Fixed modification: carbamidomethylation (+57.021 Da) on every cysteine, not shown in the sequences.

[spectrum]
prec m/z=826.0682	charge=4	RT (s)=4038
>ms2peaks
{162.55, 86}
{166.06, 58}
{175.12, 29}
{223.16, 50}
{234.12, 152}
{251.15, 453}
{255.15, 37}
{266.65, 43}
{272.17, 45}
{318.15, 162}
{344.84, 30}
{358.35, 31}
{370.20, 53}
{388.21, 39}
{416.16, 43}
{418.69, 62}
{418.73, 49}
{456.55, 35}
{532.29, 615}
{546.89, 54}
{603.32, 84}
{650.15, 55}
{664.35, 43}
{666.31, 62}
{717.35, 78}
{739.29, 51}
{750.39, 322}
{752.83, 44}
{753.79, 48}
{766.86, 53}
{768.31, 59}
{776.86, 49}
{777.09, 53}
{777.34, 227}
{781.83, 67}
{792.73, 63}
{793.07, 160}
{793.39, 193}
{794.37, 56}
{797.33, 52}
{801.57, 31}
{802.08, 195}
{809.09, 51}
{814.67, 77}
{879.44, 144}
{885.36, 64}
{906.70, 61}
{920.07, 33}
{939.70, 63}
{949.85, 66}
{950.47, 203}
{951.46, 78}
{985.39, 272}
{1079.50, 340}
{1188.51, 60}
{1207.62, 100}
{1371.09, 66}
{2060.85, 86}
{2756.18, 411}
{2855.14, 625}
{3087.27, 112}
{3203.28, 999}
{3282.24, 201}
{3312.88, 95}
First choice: LHHYDERS(+79.97)DGES(+79.97)DS(+79.97)PEKEAEFAPYPR
Conf.: 75%
Other possibilities: something unlisted (prob. 25%)
Neutral mass: 3300.244 Da
Fragment assignments: 175.12 [y1+]; 272.17 [y2+]; 532.29 [y4+]; 266.65 [y4++]; 603.32 [y5+]; 750.39 [y6+]; 879.44 [y7+]; 950.47 [y8+]; 1079.50 [y9+]; 1207.62 [y10+]; 717.35 [y12++]; 251.15 [b2+]; 388.21 [b3+]; 666.31 [b5+]; 951.46 [b7+]; 255.15 [y2-NH3+]; 370.20 [b3-H2O+]; 777.34 [b6-H2O+]; 223.16 [a2+]; 801.57 [p-H3PO4++++]

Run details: Sample: Carassius carassius. Proteolytic enzyme: trypsin. MS instrument: Q Exactive.